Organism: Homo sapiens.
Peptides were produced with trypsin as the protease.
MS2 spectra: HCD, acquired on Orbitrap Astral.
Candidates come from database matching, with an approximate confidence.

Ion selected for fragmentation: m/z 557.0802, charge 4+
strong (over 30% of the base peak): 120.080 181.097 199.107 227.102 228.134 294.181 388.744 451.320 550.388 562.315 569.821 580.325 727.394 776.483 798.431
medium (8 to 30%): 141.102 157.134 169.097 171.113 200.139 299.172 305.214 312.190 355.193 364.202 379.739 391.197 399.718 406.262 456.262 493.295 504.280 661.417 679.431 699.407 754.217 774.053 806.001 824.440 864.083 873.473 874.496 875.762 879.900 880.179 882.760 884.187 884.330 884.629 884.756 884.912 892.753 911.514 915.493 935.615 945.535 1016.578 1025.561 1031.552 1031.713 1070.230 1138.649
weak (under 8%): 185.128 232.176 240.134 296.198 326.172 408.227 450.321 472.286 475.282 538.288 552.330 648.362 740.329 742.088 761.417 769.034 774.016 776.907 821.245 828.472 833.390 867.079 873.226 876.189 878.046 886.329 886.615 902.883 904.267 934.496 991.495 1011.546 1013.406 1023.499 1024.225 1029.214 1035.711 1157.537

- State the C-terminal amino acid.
  Lysine (K)

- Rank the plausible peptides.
  - (tmtpro)-TSSFALNLPTLPEVK(tmtpro) | 0.99

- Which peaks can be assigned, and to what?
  {"120.080": "imm F", "157.134": "internal-AL-CO", "171.113": "internal-PT-CO", "181.097": "internal-PT-H2O", "185.128": "internal-AL", "199.107": "internal-PT", "200.139": "internal-LN-CO", "227.102": "internal-PE", "228.134": "internal-LN", "294.181": "internal-LPT-H2O", "299.172": "internal-ALN", "305.214": "whole tag", "312.190": "internal-LPT", "326.172": "internal-PEV", "379.739": "y(4)-H2O++", "388.744": "y(4)++", "406.262": "b(1)+", "451.320": "y(1)+", "475.282": "b(2)-H2O+", "493.295": "b(2)+", "538.288": "internal-PTLPE", "550.388": "y(2)+", "552.330": "a(3)+", "562.315": "b(3)-H2O+", "580.325": "b(3)+", "661.417": "y(3)-H2O+", "679.431": "y(3)+", "727.394": "b(4)+", "776.483": "y(4)+", "798.431": "b(5)+", "911.514": "b(6)+", "1025.561": "b(7)+", "1138.649": "b(8)+"}

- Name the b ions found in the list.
  b1, b2, b3, b4, b5, b6, b7 and b8.

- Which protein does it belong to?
  Apolipoprotein B-100 (APOB, P04114), residues 3776 to 3790.